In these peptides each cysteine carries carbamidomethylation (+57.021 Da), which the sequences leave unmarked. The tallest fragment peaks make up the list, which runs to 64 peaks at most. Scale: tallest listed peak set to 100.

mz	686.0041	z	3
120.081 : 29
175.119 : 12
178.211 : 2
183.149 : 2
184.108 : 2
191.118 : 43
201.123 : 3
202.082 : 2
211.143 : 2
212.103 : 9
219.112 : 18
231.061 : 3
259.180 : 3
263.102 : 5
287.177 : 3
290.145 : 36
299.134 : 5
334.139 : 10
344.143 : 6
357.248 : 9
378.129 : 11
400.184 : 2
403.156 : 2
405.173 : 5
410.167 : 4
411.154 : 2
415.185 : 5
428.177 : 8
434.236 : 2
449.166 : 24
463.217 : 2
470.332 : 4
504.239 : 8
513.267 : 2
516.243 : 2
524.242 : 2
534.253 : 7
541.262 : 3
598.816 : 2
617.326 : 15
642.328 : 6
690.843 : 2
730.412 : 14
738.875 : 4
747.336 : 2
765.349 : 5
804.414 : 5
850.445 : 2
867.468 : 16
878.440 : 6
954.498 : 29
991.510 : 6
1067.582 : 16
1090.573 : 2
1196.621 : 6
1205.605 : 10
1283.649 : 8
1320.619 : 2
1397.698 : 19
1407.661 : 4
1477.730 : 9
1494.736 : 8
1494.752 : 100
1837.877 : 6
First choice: AFDDIPNSELSHLIVDDR
Probability correct: 0.99
Modified residues: none; Molecular formula: C89H138N24O32; Calculated mass: 2054.9909 Da; Precursor error: -0.2 ppm; Intensity explained: 84%; Bonds covered: 16 of 17; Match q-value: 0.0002; Measured neutral mass: 2054.990 Da
Assigned peaks: y1 = 175.12 | y2 = 290.15 | y3 = 405.17 | y4 = 504.24 | y5 = 617.33 | y6 = 730.41 | y7 = 867.47 | y7^2+ = 434.24 | y8 = 954.50 | y9 = 1067.58 | y10 = 1196.62 | y10^2+ = 598.82 | y11 = 1283.65 | y11^2+ = 642.33 | y12 = 1397.70 | y13 = 1494.75 | y14^2+ = 804.41 | y16 = 1837.88 | b2 = 219.11 | b3 = 334.14 | b4 = 449.17 | y7-NH3 = 850.45 | y12-NH3^2+ = 690.84 | y13-NH3 = 1477.73 | y13-H2O^2+ = 738.88 | a2 = 191.12 | int(IP-CO) = 183.15 | int(PN-CO) = 184.11 | int(LS) = 201.12 | int(NS) = 202.08 | int(IP) = 211.14 | int(PN) = 212.10 | int(DD) = 231.06 | int(FD) = 263.10 | int(PNS) = 299.13 | int(DDI) = 344.14 | int(FDD) = 378.13 | int(PNSE) = 428.18 | int(PNSEL) = 541.26 | imm(F) = 120.08

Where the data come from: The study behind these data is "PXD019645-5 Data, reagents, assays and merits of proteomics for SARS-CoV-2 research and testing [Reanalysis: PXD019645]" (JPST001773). Proteins were cut into peptides with trypsin. MS used: Orbitrap Fusion Lumos.